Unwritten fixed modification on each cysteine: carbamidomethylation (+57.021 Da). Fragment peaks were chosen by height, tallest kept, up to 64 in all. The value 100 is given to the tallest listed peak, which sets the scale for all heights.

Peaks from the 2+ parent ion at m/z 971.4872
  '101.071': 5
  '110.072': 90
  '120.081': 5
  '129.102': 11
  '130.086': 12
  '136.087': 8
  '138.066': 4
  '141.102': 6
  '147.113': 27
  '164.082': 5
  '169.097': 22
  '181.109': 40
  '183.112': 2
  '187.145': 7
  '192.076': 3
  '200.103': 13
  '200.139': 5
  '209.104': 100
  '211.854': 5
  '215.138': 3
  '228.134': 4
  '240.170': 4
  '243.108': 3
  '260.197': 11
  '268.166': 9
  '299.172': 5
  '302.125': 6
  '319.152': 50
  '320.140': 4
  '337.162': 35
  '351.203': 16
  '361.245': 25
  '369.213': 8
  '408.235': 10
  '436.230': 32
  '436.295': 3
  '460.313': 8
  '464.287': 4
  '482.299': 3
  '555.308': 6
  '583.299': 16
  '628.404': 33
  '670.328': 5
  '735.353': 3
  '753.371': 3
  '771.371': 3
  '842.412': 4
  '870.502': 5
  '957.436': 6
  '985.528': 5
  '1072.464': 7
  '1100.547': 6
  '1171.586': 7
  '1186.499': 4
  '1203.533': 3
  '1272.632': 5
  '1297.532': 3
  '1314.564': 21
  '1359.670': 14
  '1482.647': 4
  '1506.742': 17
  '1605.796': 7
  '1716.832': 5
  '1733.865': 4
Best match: HAQVFSTADDNQPAVTIK
Reliability: 0.99
Mods: none
Molecular formula: C84H132N24O29
Theoretical neutral mass: 1940.9592 Da
Intensity explained: 91%
Bond coverage: 15 of 17
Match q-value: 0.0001
Organism: Cupriavidus necator
Neutral mass: 1940.960 Da
Stretches of unproven order: H1-A2, P13-A14
Peak annotations:
101.071,immonium Q
110.072,immonium H
120.081,immonium F
129.102,y1-H2O
130.086,y1-NH3
141.102,PA-CO internal
147.113,y1
169.097,PA internal
181.109,a2
187.145,TI-CO internal
200.103,AQ internal
200.139,QV-CO internal
209.104,b2
215.138,TI internal
228.134,QV internal
243.108,NQ internal
260.197,y2
268.166,PAV internal
299.172,AQV internal
319.152,b3-H2O
320.140,b3-NH3
337.162,b3
361.245,y3
369.213,PAVT internal
408.235,a4
436.230,b4
460.313,y4
482.299,PAVTI internal
583.299,b5
628.404,y6
670.328,b6
753.371,b7-H2O
771.371,b7
842.412,b8
870.502,y8
957.436,b9
985.528,y9
1072.464,b10
1100.547,y10
1171.586,y11
1186.499,b11
1272.632,y12
1297.532,b12-NH3
1314.564,b12
1359.670,y13
1482.647,b14
1506.742,y14
1605.796,y15
1716.832,y16-NH3
1733.865,y16

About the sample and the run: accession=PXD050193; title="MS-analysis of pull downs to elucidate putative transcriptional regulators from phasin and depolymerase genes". This one is from Cupriavidus necator H16. The sample: strain: Re2058/pCB113 (derived from H16); material: promoter pull-down eluate from crude protein extract; medium: mineral salts medium with canola oil and urea; treatment: promoter DNA pull-down. Cleaved with trypsin. MS instrument: Q Exactive HF. Fragment m/z values are singly charged equivalents where a charge could be assigned, and as recorded otherwise.